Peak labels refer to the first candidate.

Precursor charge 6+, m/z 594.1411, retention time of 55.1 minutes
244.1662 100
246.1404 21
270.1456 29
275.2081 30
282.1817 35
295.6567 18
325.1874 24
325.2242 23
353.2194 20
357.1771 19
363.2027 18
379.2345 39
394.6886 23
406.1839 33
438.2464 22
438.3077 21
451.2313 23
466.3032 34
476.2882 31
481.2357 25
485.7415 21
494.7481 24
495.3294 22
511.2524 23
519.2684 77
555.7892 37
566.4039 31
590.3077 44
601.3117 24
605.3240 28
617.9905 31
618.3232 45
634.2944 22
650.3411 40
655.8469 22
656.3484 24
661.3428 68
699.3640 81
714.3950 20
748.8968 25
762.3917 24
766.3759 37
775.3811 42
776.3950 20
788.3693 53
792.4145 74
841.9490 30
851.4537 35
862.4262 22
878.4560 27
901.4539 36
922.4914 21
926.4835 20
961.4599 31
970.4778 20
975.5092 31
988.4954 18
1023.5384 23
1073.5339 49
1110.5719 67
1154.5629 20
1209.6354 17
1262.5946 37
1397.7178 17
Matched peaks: 244.1662: y2, 270.1456: internal ATP, 295.6567: b6^2, 325.1874: internal PNL, 406.1839: b4, 438.2464: y4, 519.2684: b5, 555.7892: y10^2, 590.3077: b6, 601.3117: y5, 605.3240: y11^2, 655.8469: y12^2, 656.3484: y12^2 iso1, 661.3428: b7, 699.3640: y13^2, 714.3950: y6, 748.8968: y14^2, 762.3917: b8, 766.3759: b17-H2O^2, 775.3811: b17^2, 792.4145: y15^2, 841.9490: y16^2, 851.4537: y7, 922.4914: y8, 1023.5384: y9, 1073.5339: b23-NH3^2, 1110.5719: y10, 1209.6354: y11, 1397.7178: y13
Proposed peptide: GHPNLAATPPGHASSPGLSQVSVSTVSTAHLYGHPK (99%)
Modifications: none
Molecular formula: C156H243N47O49
Calculated mass: 3558.7968 Da
Explained intensity: 54%
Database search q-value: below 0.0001
Protein match: Eukaryotic translation initiation factor 4 gamma 3 isoform X1 (eif4g3b, A0AC58IL91)
Protein's organism: Danio rerio
Neutral mass: 3558.803 Da
Order not fixed by the main ion series: G1-N4, P9-G17, L18-Q20, G33-H34, P35-K36

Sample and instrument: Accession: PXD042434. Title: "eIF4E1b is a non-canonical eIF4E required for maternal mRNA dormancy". Sample origin: Danio rerio. Cleavage enzyme: trypsin. Fragmentation was carried out by HCD.